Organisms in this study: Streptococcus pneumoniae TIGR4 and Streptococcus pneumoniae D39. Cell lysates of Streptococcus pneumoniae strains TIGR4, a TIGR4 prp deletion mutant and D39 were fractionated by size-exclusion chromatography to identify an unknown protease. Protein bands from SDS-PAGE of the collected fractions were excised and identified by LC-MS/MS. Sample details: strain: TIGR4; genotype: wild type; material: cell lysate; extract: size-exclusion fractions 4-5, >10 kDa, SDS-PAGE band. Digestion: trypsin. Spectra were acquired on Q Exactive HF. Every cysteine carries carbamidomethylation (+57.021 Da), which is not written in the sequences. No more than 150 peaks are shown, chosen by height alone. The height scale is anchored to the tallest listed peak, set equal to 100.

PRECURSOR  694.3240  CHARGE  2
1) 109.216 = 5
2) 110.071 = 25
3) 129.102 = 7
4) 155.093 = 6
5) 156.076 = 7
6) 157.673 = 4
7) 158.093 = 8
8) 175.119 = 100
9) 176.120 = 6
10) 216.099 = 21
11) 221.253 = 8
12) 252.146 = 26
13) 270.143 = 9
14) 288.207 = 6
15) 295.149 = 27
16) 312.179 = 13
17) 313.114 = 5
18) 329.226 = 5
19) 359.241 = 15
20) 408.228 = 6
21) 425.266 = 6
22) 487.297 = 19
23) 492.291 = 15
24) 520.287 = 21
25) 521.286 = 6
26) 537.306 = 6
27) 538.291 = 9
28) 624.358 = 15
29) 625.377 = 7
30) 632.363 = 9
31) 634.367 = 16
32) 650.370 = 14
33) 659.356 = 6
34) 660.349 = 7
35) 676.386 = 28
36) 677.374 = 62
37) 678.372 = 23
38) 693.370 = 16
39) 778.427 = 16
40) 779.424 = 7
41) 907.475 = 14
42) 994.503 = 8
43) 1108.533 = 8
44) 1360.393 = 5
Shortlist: {"TNNSEM(+15.99)AHQALR": "99%"}
Formula: C54H90N20O21S
Calculated mass: 1386.6310 Da
Error: +1.8 ppm
Explained intensity: 37%
Bonds covered: 6 of 11
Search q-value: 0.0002
Stretches of unproven order: T1-N2, N3-A7
Assigned peaks:
ion	m/z
y1	175.119
H immonium	110.071
b2	216.099
y4	487.297
y5	624.358
y3	359.241
y8-CH4SO	907.475
y9-CH4SO	994.503
y1-NH3	158.093
y2	288.207
y1 isotope	176.120
b3-NH3	313.114